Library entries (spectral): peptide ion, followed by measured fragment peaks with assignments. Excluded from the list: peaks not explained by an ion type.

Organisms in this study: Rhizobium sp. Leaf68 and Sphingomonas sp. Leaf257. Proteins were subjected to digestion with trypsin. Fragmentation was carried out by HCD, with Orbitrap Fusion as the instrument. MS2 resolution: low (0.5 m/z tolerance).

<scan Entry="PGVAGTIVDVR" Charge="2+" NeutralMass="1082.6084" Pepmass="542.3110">
<mz>127.01 155.06 175.09 226.21 254.18 274.22 297.22 325.18 354.26 465.23 483.34 488.24 533.47 596.23 601.46 702.43 759.46 760.38 792.41 810.44 812.45 830.54 831.49 929.59 986.59 987.45</mz>
<RelativeIntensity>0.06 0.73 0.17 0.17 0.48 1.00 0.15 0.18 0.07 0.11 0.06 0.08 0.11 0.06 0.12 0.14 0.67 0.08 0.06 0.11 0.09 0.58 0.10 0.12 0.26 0.06</RelativeIntensity>
<label>"a2" "b2" "y1" "a3" "b3" "y2" "a4" "b4" "a5" "b6-H2O" "b6" "y4" "precursor-H2O++" "b7" "y5" "y6" "y7" "y7 iso1" "b9-H2O" "b9" "y8-H2O" "y8" "y8 iso1" "y9" "y10" "y10 iso1"</label>
</scan>
Conf.: firm, 99%

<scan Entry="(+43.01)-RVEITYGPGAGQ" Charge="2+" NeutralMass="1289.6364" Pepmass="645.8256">
<mz>129.10 136.10 147.03 200.16 204.00 428.15 429.27 430.12 486.20 541.44 614.48 624.36 625.42 637.27 642.41 777.43 805.46 845.42 862.43 863.51</mz>
<RelativeIntensity>0.31 0.32 0.51 0.34 0.61 0.38 1.00 0.21 0.54 0.36 0.19 0.20 0.22 0.46 0.25 0.19 0.29 0.19 0.59 0.35</RelativeIntensity>
<label>"y1-H2O" "immonium Y" "y1" "b1" "y2" "b3" "y5" "y5 iso1" "y6" "b4" "a5" "b5-H2O" "b5-NH3" "precursor-H2O++" "b5" "a6" "b6" "b7-NH3 or y9-H2O" "b7" "y9"</label>
</scan>
Conf.: good, 85%